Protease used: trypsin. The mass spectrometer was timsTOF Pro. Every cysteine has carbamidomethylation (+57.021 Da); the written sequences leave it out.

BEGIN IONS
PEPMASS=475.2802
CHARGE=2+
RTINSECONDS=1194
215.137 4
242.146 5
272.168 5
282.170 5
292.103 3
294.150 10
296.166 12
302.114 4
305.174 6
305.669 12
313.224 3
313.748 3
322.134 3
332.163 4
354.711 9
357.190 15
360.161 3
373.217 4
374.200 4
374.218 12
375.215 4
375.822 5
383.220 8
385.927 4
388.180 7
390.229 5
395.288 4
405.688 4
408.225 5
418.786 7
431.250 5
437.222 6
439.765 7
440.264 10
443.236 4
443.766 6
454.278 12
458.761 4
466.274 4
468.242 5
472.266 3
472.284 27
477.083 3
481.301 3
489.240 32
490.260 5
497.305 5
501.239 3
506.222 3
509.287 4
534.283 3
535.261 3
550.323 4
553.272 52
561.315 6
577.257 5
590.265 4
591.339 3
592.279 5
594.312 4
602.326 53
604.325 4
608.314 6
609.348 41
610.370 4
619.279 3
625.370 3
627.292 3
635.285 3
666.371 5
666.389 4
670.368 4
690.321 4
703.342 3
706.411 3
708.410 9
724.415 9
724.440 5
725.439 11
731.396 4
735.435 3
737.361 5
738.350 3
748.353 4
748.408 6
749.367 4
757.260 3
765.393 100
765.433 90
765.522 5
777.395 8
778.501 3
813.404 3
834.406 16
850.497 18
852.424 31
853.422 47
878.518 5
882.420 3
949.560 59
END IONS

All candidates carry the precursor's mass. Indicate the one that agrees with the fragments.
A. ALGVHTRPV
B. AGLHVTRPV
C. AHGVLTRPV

Candidate A, ALGVHTRPV.

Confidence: confident
Peak annotations:
y2 215.137
y4 472.284
y5 609.348
y5++ 305.174
y6 708.410
y6++ 354.711
y7 765.433
y7++ 383.220
y8 878.518
y8++ 439.765
b3 242.146
b7 735.435
y4-H2O 454.278
y5-H2O 591.339
y5-H2O++ 296.166
y7-NH3 748.408
y7-H2O++ 374.218
y8-NH3++ 431.250
b6-H2O 561.315
b8-NH3++ 408.225
precursor-H2O++ 466.274